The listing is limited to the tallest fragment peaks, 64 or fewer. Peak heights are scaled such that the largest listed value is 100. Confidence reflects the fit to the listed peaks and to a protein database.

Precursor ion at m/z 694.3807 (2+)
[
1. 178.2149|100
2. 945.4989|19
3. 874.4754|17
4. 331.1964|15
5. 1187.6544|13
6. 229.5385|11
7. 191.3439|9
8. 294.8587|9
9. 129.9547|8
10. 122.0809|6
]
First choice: VTK(gg)AGGSAALSPSK (0.90)
Share of listed intensity explained: 31%
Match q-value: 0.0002
From protein: Histone H1.10 (H1-10, Q92522)
Species: Homo sapiens
Fragment assignments: 945.4989 y11 | 874.4754 y10 | 331.1964 y3 | 1187.6544 y12

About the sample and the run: The sample comes from Homo sapiens. Recorded for this sample: strain: HEK293T; material: cells; genotype: mysterin wild type overexpression; extract: K-ε-GG ubiquitin remnant peptide enrichment. Peptides were generated by digestion with trypsin. MS instrument: Orbitrap Fusion Lumos | fragmentation: HCD.